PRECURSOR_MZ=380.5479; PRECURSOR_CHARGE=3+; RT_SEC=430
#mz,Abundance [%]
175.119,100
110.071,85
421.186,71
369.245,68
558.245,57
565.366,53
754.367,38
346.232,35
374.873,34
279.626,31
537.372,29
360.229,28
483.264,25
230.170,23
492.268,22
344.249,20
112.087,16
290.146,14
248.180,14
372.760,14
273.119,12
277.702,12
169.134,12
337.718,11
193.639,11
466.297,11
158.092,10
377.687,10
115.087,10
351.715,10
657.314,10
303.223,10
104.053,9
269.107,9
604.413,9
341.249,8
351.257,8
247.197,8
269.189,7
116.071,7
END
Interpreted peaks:
* 175.12 = y1 +R
* 290.15 = y2 +D
* 421.19 = y3 +M
* 558.25 = y4 +H
* 279.63 = y4++
* 657.31 = y5 +V
* 754.37 = y6 +P
* 377.69 = y6++
* 193.64 = b1++ +(+229.16)-R
* 360.23 = b4++ +PVH
* 483.26 = b6++ +MD
* 158.09 = y1-NH3
* 273.12 = y2-NH3
* 466.30 = b2-NH3
* 565.37 = b3-NH3
* 351.72 = b4-NH3++
* 374.87 = prec-NH3+++
* 269.11 = int. HM
* 104.05 = M immonium
* 110.07 = H immonium
* 112.09 = R-NH3 immonium
* 230.17 = whole tag
Likeliest peptide: (+229.16)-RPVHMDR
Confidence: secure
Other contenders: none
PTMs: a TMT 6/10/11-plex tag on the N-terminus
Mass error: -1.2 ppm
Matched intensity: 69%
From protein: Nucleoporin Nup37 (NUP37, Q8NFH4)
Location: 247-253
Protein's organism: Homo sapiens
Neutral mass: 1138.622 Da
Order not fixed by the main ion series: none

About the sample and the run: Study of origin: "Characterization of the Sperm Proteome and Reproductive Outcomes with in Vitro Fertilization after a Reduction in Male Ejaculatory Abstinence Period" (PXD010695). The analysed material came from Homo sapiens. Recorded for this sample: material: sperm from semen; clinical group: normal. The proteins were cleaved with trypsin. Instrument: Orbitrap Fusion; fragmentation: HCD.